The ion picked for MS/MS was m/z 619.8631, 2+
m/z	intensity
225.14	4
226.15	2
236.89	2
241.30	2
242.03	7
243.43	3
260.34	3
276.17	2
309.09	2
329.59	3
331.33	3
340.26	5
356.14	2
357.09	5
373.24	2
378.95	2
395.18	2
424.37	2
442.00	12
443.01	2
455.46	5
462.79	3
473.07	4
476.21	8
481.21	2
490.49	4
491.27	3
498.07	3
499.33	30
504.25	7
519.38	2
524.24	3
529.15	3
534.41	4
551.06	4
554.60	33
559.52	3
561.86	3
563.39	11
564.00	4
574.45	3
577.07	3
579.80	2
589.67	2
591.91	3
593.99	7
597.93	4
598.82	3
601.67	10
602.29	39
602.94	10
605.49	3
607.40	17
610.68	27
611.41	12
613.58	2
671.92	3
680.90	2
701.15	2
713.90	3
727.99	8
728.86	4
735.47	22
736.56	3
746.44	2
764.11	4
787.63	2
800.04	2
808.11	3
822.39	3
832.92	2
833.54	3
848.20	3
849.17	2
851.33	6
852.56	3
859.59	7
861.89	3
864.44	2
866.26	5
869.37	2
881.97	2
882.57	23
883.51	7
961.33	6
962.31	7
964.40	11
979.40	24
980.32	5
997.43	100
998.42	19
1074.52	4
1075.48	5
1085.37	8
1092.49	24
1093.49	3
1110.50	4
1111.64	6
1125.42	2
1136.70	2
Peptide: LQDFKSFLLK
Certainty: secure
Formula: C60H95N13O15
Theoretical neutral mass: 1237.7071 Da
Share of listed intensity explained: 53%
Bond coverage: 8 of 9
Protein: Serine hydroxymethyltransferase, mitochondrial (SHMT2, P34897)
Organism: Homo sapiens
Neutral mass: 1237.712 Da
Order not fixed by the main ion series: S6-F7
Explained peaks: {"373.24": "y3", "607.40": "y5", "735.47": "y6", "882.57": "y7", "442.00": "y7^2", "997.43": "y8", "499.33": "y8^2", "563.39": "y9^2", "242.03": "b2", "357.09": "b3", "504.25": "b4", "866.26": "b7", "979.40": "b8", "1092.49": "b9", "356.14": "y3-NH3", "864.44": "y7-H2O", "961.33": "b8-H2O", "1074.52": "b9-H2O", "1075.48": "b9-NH3", "476.21": "a4", "610.68": "precursor-H2O^2", "736.56": "y6 isotope", "883.51": "y7 isotope", "980.32": "b8 isotope", "998.42": "y8 isotope", "1093.49": "b9 isotope"}

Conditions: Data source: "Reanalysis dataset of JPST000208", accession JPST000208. Sample origin: Homo sapiens. Sample conditions: material: cultured cells; health: colorectal cancer; mixed cell lines: SW480 (non-metastatic) and SW620 (metastatic). Proteolytic enzyme: trypsin. Instrument = LTQ Orbitrap Velos. Expect fragment mass errors of up to 0.5 m/z.